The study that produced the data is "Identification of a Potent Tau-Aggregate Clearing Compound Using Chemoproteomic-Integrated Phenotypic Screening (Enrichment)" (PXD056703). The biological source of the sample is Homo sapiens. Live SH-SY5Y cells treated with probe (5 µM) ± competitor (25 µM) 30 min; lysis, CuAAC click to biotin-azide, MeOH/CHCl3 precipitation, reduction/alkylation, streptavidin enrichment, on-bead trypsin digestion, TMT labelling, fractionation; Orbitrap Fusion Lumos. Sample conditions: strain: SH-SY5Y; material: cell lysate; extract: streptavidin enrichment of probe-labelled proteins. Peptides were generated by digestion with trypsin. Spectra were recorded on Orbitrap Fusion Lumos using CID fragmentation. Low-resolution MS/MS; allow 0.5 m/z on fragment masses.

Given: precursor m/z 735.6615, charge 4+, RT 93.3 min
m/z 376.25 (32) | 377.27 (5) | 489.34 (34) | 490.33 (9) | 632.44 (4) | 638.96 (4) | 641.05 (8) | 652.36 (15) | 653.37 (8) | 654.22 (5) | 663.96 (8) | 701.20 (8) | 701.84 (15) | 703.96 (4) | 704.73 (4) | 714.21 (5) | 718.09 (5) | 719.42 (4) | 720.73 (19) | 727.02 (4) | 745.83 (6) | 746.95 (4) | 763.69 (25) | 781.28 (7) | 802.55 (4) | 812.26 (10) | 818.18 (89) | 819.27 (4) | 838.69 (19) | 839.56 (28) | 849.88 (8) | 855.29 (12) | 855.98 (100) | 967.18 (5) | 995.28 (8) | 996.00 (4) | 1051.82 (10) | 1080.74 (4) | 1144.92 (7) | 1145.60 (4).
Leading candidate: K[+229.1629]ELPDPSQRPLGEPSAGLGEYLK[+229.1629]
Probability correct: 45%
Could also be: [+229.1629]-KELPDPSQRPLGEPSAGLGEYLK[+229.1629] (45%)
Protein match: Chromobox protein homolog 8 (CBX8, Q9HC52)
Protein positions: 205-227
Species: Homo sapiens
Measured neutral mass: 2938.617 Da
Assigned peaks under the best match:
376.25 → y(1)
489.34 → y(2)
652.36 → y(3)
641.05 → b(9)²⁺
745.83 → b(11)²⁺
995.28 → b(17)²⁺
1051.82 → b(18)²⁺
701.84 → b(18)³⁺
720.73 → b(19)³⁺
763.69 → b(20)³⁺
818.18 → b(21)³⁺
838.69 → y(5) or b(13)²⁺
377.27 → y(1)+i
490.33 → y(2)+i
653.37 → y(3)+i